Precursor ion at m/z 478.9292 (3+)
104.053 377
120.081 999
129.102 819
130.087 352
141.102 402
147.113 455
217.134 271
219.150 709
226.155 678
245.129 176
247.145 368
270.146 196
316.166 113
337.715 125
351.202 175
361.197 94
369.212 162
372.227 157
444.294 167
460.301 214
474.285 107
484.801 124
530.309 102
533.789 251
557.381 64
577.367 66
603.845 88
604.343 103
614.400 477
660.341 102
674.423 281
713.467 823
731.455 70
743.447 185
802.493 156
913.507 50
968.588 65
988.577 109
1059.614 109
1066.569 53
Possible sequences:
#1 MPFAWAARPIFK - 99%
Chemical formula: C71H103N17O13S; Error: +1.1 ppm; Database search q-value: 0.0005
Peak identities:
104.053: immonium M
120.081: immonium F
129.102: y1-H2O
130.087: y1-NH3
147.113: y1
316.166: internal PFA
530.309: y9^2+
603.845: y10^2+
604.343: y10^2+ iso1
731.455: y6
802.493: y7
988.577: y8
1059.614: y9

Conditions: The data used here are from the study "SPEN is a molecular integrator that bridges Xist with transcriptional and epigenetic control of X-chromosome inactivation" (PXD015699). The specimen is from Mus musculus. Sample conditions: material: nuclear extract; extract: GFP-trap immunoprecipitate. The digesting enzyme was trypsin. Instrument = Q Exactive HF-X; fragmentation = HCD.